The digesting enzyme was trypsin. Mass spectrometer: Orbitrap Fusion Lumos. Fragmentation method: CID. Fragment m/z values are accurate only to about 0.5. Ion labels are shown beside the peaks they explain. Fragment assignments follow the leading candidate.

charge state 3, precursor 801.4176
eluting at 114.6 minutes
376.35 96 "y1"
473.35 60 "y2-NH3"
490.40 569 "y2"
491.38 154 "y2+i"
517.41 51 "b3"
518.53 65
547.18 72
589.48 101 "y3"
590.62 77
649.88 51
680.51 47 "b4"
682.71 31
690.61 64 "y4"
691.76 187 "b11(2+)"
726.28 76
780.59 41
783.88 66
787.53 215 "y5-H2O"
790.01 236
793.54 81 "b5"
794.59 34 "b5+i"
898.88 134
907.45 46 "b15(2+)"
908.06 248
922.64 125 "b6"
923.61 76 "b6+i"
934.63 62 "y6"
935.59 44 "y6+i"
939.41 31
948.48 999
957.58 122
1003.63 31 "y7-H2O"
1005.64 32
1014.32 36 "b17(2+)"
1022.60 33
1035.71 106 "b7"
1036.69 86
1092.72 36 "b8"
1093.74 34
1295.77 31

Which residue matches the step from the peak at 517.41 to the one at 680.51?
The step is 163.10; tyrosine (Y) has residue mass 163.06 and matches it.

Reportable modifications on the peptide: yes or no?
Modified: yes (a TMT 6/10/11-plex tag on the N-terminus and a TMT 6/10/11-plex tag on K18).

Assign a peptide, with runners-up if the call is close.
* [TMT6plex]-TSVYIELGSDSSEDTVNK[TMT6plex]: near certain, 99%

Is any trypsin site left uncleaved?
Missed sites: 0.

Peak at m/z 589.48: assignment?
m/z 589.48, ion y3, the last 3 residues (VNK), charge 1+.